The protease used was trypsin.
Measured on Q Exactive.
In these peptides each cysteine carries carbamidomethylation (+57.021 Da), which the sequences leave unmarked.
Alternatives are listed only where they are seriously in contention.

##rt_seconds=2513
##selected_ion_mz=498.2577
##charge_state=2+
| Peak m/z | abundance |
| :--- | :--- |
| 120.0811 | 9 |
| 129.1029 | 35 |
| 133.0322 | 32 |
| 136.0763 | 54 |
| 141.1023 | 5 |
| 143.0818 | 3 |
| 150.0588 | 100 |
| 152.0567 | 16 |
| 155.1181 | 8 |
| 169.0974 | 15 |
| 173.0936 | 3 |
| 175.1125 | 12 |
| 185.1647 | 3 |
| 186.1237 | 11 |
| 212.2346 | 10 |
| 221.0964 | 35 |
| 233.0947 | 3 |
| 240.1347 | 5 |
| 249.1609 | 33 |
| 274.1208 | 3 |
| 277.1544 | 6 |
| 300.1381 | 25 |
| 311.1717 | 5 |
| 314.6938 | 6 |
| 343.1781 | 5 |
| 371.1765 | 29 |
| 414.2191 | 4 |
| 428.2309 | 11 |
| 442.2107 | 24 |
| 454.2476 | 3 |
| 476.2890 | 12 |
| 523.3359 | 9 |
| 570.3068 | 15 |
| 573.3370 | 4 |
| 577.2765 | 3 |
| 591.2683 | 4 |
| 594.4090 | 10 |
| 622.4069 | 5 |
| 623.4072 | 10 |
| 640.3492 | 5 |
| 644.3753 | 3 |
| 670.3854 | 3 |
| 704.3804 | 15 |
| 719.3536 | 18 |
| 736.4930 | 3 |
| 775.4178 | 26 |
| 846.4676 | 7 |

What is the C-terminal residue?
M, methionine.

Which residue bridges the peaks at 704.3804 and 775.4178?
Observed 71.0374, residue mass 71.0371, matched to alanine (A).

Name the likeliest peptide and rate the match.
YLKPAMAAM [99%]

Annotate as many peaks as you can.
136.0763	Imm-Y
141.1023	internal PA-CO
143.0818	internal AA
150.0588	y1
169.0974	internal PA
221.0964	y2
249.1609	a2
274.1208	y3-H2O
277.1544	b2
300.1381	internal PAM
371.1765	internal PAMA
428.2309	internal KPAM
442.2107	internal PAMAA
573.3370	b5
591.2683	y6
704.3804	b6
719.3536	y7
775.4178	b7
846.4676	b8

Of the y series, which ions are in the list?
y1, y2, y6 and y7.

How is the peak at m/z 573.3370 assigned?
The ion b5 gives the peak at m/z 573.3370; it corresponds to the first 5 residues (YLKPA), charge 1+.

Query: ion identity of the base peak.
What appears at m/z 150.0588 is y1, namely the last residue (M), charge 1+.